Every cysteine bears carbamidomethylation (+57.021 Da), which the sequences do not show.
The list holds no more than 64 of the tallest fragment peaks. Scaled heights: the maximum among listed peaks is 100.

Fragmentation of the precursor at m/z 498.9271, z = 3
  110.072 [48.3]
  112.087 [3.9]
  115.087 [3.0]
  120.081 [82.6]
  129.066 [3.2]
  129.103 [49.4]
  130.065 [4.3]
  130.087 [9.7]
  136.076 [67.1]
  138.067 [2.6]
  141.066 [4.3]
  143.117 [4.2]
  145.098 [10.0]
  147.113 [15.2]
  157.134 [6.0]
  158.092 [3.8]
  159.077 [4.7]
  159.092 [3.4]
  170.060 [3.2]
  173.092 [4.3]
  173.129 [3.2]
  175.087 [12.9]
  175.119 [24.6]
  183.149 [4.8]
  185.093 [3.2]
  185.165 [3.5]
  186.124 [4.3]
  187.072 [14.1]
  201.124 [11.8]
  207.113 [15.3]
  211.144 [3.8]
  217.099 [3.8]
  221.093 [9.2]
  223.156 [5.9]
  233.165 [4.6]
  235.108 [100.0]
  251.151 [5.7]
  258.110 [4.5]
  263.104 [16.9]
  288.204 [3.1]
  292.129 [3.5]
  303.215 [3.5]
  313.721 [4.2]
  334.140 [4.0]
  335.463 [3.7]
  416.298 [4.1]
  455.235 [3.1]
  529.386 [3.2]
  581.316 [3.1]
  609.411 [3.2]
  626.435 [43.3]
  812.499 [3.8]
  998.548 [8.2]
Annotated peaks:
mz,ion
147.113,y1 +K
303.215,y2 +R
416.298,y3 +I
529.386,y4 +L
626.435,y5 +P
313.721,y5²⁺
812.499,y7 +AD
581.316,y10²⁺ +YGE
263.104,b2 +DF
334.140,b3 +A
129.103,y1-H2O
130.087,y1-NH3
609.411,y5-NH3
235.108,a2
159.077,internal GE-CO
183.149,internal PL-CO
187.072,internal GE
211.144,internal PL
221.093,internal YG
258.110,internal GEA
292.129,internal AYG
112.087,R-NH3 immonium
120.081,F immonium
136.076,Y immonium
Best hit: DFAYGEADPLIRK
Probability: 99%
Modified residues: none
Intensity explained: 68%
Backbone bonds with an ion: 8 of 12
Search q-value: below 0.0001
Source protein: Tubulin--tyrosine ligase-like protein 12 (Ttll12, Q3UDE2)
Protein's organism: Mus musculus

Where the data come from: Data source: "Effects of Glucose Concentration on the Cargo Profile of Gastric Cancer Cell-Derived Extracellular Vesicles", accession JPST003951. The sample was prepared from Mus musculus. Sample details: strain: GAN-KP gastric cancer cells; material: extracellular vesicles from conditioned medium. Protease used: trypsin. Acquisition was done on Q Exactive.